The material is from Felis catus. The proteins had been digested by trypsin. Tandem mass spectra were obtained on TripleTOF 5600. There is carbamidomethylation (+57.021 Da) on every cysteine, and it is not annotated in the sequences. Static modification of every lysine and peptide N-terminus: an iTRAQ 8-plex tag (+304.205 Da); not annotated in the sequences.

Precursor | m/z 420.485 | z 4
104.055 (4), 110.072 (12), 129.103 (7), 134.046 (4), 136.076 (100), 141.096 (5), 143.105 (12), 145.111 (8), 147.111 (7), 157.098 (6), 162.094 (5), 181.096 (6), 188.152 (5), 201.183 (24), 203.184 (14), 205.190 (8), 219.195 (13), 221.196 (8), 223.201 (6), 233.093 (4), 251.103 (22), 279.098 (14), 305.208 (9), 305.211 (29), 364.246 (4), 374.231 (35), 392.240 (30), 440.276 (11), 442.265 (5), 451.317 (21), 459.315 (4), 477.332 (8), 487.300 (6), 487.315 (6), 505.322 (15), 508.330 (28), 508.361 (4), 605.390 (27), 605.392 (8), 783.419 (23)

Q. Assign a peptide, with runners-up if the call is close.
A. SIYDYQPGK
Reliability: 99%

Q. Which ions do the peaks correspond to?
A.
136.076,Y immonium
251.103,YD-CO internal
279.098,YD internal
305.211,tag ion
364.246,a1+
392.240,b1+
451.317,y1+
477.332,a2+
487.315,b2-H2O+
505.322,b2+
508.330,y2+
605.392,y3+
783.419,b4+

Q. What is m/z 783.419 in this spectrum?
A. m/z 783.419 is due to b4+, that is, the first 4 residues (SIYD), charge 1+.

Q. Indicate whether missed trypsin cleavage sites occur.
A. Missed cleavages: none.

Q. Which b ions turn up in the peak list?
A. b1, b2 and b4.